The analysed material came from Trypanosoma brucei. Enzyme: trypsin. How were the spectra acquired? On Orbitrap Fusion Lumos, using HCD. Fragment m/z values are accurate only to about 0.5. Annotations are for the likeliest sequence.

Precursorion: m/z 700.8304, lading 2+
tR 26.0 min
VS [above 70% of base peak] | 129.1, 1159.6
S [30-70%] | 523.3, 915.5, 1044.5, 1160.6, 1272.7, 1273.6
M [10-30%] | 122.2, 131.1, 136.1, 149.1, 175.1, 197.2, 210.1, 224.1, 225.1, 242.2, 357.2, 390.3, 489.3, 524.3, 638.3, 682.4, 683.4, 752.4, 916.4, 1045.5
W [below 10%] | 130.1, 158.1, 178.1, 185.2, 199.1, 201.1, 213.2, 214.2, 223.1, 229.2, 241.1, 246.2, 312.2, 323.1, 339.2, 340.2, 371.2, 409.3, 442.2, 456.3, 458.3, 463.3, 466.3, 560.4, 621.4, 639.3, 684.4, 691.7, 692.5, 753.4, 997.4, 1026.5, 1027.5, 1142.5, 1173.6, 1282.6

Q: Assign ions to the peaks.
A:
m/z 175.1: y(1) +R
m/z 246.2: y(2) +A
m/z 409.3: y(3) +Y
m/z 523.3: y(4) +N
m/z 638.3: y(5) +D
m/z 752.4: y(6) +N
m/z 915.5: y(7) +Y
m/z 1044.5: y(8) +E
m/z 1159.6: y(9) +D
m/z 1272.7: y(10) +L
m/z 242.2: b(2) +KL
m/z 357.2: b(3) +D
m/z 158.1: y(1)-NH3
m/z 229.2: y(2)-NH3
m/z 1026.5: y(8)-H2O
m/z 1142.5: y(9)-NH3
m/z 224.1: b(2)-H2O
m/z 339.2: b(3)-H2O
m/z 136.1: imm. Y
m/z 524.3: y(4) isotope
m/z 639.3: y(5) isotope
m/z 753.4: y(6) isotope
m/z 916.4: y(7) isotope
m/z 1045.5: y(8) isotope
m/z 1160.6: y(9) isotope
m/z 1273.6: y(10) isotope

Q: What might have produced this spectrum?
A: KLDEYNDNYAR
Est. probability: 0.99
Alternatives: -

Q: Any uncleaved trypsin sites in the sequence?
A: 1 found, after K1.

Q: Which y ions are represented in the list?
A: y1, y2, y3, y4, y5, y6, y7, y8, y9 and y10.